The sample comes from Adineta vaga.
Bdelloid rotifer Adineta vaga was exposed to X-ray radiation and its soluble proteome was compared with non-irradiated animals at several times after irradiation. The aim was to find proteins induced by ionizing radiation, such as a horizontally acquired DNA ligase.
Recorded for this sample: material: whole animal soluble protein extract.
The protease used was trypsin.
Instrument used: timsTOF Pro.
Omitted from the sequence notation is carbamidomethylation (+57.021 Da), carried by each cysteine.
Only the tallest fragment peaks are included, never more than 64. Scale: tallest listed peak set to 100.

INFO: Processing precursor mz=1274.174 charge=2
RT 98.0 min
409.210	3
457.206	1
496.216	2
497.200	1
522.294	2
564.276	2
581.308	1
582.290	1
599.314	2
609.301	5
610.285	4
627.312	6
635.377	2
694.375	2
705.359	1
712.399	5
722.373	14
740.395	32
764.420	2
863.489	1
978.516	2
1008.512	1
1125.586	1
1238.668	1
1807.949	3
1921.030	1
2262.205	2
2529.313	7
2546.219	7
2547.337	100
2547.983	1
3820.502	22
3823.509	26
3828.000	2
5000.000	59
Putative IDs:
1) EGVGNGLIPGNSTLIFDVELLDFK, probability 50%
2) EGVGNGLIPGNSTLLFDVELLDFK, probability 50%
Labelled peaks under the best match: y3 (409.210), b5 (457.206), b6-H2O (496.216), b6-NH3 (497.200), y4 (522.294), a7 (599.314), b7-H2O (609.301), b7-NH3 (610.285), b7 (627.312), y5 (635.377), a8 (712.399), b8 (740.395), y6 (764.420), y7 (863.489), y8 (978.516), b11 (1008.512), y9 (1125.586), y10 (1238.668), y16 (1807.949), y17 (1921.030), y21 (2262.205), precursor (2547.337)